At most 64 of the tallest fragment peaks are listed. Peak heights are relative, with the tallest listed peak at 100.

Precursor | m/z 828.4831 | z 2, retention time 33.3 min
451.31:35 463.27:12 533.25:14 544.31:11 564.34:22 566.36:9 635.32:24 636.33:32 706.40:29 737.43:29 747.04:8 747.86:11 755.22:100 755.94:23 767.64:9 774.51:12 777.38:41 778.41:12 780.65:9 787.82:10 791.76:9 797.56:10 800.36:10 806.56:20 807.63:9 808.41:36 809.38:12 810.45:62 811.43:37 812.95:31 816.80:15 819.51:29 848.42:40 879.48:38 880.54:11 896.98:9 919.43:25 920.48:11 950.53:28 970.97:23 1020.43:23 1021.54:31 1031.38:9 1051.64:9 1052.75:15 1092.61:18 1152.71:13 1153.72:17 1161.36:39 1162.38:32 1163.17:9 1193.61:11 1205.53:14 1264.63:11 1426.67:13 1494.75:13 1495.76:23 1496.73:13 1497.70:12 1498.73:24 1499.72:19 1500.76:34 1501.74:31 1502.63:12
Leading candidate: (tmtpro)-SATAAAAATGQK(tmtpro) [almost certain]
Modified residues: a TMTpro tag on the N-terminus and a TMTpro tag on K12 | Molecular formula: C58[13C]14H124N16[15N]4O23 | Monoisotopic mass: 1654.9499 Da | Mass error: +1.0 ppm | Explained intensity: 42% | Bond coverage: 10 of 11 | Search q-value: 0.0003 | Protein: BTB/POZ domain-containing protein 8 (BTBD8, Q5XKL5) | Taxon: Homo sapiens | Measured neutral mass: 1654.952 Da | Order taken from the database: G10-Q11
Interpreted peaks: 451.31 (y1) | 636.33 (y3) | 737.43 (y4) | 808.41 (y5) | 879.48 (y6) | 950.53 (y7) | 1021.54 (y8) | 1092.61 (y9) | 1193.61 (y10) | 1264.63 (y11) | 463.27 (b2) | 564.34 (b3) | 635.32 (b4) | 706.40 (b5) | 777.38 (b6) | 848.42 (b7) | 919.43 (b8) | 1020.43 (b9) | 1205.53 (b11) | 819.51 (parent-H2O++) | 778.41 (b6 iso1) | 809.38 (y5 iso1) | 880.54 (y6 iso1) | 920.48 (b8 iso1)

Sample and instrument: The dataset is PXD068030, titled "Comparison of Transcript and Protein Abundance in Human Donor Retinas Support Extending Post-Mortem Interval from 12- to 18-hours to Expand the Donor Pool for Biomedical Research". The biological material was derived from Homo sapiens. Experimental condition: material: retina (macular punch inferior to fovea); mixed in multiplex: post-mortem interval 12 h and 18 h, 7 donors; fraction: high pH fraction 23% acetonitrile. Digestion was done with trypsin. How were the spectra acquired? On Orbitrap Eclipse, using CID. The fragment scans are low resolution (about ±0.5 m/z).